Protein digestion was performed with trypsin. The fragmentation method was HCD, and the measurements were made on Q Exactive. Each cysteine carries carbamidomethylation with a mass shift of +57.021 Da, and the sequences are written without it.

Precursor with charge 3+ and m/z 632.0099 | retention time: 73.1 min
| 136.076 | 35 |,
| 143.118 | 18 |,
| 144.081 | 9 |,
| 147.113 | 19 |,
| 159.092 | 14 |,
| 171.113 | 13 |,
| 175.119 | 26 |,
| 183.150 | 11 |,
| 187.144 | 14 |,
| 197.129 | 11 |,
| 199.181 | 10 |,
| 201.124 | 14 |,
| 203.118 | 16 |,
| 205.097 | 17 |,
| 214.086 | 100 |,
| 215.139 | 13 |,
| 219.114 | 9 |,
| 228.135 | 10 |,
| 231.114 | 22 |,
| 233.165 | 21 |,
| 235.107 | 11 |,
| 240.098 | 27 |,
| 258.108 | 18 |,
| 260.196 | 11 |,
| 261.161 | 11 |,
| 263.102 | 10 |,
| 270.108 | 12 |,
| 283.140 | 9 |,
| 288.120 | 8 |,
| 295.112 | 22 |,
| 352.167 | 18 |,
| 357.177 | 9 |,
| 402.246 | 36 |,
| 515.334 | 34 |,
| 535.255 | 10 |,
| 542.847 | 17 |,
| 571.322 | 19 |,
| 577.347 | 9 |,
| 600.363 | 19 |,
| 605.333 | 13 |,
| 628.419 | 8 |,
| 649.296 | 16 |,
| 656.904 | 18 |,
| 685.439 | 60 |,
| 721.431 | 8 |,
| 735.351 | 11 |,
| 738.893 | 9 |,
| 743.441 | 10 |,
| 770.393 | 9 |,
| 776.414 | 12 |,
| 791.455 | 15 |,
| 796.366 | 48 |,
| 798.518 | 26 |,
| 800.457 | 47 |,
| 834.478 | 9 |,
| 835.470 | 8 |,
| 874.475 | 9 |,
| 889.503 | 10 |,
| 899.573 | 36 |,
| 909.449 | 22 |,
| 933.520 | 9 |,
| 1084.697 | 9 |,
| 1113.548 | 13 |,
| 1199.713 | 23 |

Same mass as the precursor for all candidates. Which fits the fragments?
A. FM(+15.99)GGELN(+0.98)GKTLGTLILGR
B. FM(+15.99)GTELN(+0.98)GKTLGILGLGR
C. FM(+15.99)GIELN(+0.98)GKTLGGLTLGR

Answer B: FM(+15.99)GTELN(+0.98)GKTLGILGLGR.

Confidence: 0.99
Assigned peaks:
175.12: y1
228.14: internal GLG
231.11: b2-CH4SO
270.11: internal GTE-H2O
288.12: internal GTE
295.11: b2
402.25: y4
515.33: y5
542.85: y11²⁺
600.36: y12²⁺
628.42: y6
656.90: y13²⁺
685.44: y7
721.43: y14²⁺
791.46: y16-H2O²⁺
798.52: y8
800.46: y16²⁺
899.57: y9
1084.70: y11
1199.71: y12